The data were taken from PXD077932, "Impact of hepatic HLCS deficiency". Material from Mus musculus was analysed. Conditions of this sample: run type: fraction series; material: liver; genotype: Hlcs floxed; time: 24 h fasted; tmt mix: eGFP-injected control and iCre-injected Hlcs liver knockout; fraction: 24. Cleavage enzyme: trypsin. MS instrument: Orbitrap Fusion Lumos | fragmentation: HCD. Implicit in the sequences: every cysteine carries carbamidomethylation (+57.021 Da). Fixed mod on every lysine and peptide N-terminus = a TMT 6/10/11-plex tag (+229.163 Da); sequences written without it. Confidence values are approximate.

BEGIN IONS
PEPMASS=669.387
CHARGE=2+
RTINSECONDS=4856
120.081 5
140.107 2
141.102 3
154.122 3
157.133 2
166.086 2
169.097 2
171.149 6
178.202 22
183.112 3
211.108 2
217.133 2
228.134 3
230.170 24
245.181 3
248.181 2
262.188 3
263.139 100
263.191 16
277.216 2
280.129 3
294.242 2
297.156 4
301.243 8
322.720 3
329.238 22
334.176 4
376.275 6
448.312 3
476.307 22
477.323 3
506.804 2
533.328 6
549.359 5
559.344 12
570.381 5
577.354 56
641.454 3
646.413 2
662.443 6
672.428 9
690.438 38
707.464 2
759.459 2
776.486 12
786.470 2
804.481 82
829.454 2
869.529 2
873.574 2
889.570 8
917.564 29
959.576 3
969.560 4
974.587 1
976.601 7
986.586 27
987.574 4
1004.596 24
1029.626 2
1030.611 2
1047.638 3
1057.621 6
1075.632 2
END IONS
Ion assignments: 263.14: y2+, 804.48: b5+, 577.35: b3+, 690.44: b4+, 917.56: b6+, 986.59: b7-H2O+, 1004.60: b7+, 230.17: intact tag, 476.31: b2+, 329.24: b1+, 776.49: a5+, 559.34: b3-H2O+, 672.43: b4-H2O+, 889.57: a6+, 301.24: a1+, 976.60: a7+, 1057.62: b8-H2O+, 662.44: a4+, 549.36: a3+, 120.08: Imm-F, 987.57: b7-NH3+, 334.18: y3+, 448.31: a2+, 141.10: internal AP-CO, 1047.64: a8+, 228.13: internal LN, 1075.63: b8+, 169.10: internal AP, 166.09: y1+, 786.47: b5-H2O+
Call: VFTLNLSAPF
Match probability: 0.99
Alternative assignments: none found
Elemental formula: C62[13C]4H101N12[15N]O16
Monoisotopic mass: 1336.7594 Da
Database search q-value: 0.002
Source protein: Adenosine kinase (Adk, P55264)
Location: 208-217
Species: Mus musculus
Specificity: one end was not made by the enzyme
Order taken from the database: none